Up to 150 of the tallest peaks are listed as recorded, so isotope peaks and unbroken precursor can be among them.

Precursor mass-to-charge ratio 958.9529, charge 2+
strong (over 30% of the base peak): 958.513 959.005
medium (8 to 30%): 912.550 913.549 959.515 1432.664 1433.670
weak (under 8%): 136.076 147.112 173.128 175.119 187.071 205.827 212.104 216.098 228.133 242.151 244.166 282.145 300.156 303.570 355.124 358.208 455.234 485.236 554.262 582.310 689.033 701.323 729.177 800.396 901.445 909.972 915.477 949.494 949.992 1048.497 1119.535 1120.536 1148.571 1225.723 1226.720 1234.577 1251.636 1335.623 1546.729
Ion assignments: [(175.119, "y1 +R"), (554.262, "y4 +YSE"), (701.323, "y5 +F"), (800.396, "y6 +V"), (901.445, "y7 +T"), (1048.497, "y8 +F"), (1119.535, "y9 +A"), (1234.577, "y10 +D"), (1335.623, "y11 +T"), (1432.664, "y12 +P"), (1546.729, "y13 +N"), (187.071, "b2 +EG"), (300.156, "b3 +L"), (485.236, "b5 +AN"), (282.145, "b3-H2O"), (212.104, "int(NP)"), (242.151, "int(GLA)"), (136.076, "immonium Y"), (1120.536, "y9 iso1"), (1433.670, "y12 iso1")]
Suggested sequence: EGLANPTDAFTVFYSER
Probability correct: 0.99
PTMs: none
Molecular formula: C86H125N21O29
Calculated monoisotopic mass: 1915.8952 Da
Mass error: -2.1 ppm
Share of listed intensity explained: 33%
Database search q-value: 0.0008
Source protein: N-acyl-aliphatic-L-amino acid amidohydrolase (ACY1, F1MR63)
Location: 192-208
Species: Bos taurus
Neutral mass: 1915.891 Da

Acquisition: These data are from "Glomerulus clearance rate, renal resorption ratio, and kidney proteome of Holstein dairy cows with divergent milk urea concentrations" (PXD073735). Species sampled: Bos taurus. Sample details: strain: German Holstein; material: kidney cortex and medulla; medium: total mixed ration, 15% crude protein. The protein sample was treated with trypsin for digestion. MS instrument: Q Exactive HF.